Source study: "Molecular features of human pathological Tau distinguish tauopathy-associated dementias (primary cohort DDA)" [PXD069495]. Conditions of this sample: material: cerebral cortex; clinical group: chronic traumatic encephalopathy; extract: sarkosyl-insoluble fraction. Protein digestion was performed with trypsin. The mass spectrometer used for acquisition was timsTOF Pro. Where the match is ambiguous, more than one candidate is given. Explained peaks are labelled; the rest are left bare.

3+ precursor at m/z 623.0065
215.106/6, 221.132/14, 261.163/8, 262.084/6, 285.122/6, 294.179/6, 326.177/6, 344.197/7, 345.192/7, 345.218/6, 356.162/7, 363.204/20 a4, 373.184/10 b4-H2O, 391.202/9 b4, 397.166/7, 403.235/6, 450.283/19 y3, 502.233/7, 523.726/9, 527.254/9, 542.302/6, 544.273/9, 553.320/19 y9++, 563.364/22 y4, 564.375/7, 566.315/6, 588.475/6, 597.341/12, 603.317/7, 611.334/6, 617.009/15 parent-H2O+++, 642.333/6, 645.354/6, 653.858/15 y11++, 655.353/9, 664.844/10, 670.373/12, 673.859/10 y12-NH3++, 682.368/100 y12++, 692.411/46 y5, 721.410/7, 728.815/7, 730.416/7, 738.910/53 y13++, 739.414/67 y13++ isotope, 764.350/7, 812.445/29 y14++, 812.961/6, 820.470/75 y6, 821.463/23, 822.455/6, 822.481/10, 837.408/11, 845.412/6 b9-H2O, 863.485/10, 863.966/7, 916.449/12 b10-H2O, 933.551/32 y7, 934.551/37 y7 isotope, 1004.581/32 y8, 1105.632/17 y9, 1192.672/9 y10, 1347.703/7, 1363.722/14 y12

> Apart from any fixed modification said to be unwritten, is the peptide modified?
Nope.

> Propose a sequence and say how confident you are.
- AATFIGNSTAIQELFKR, high, 99%

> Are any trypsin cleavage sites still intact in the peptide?
The number of missed sites is 1: after K16.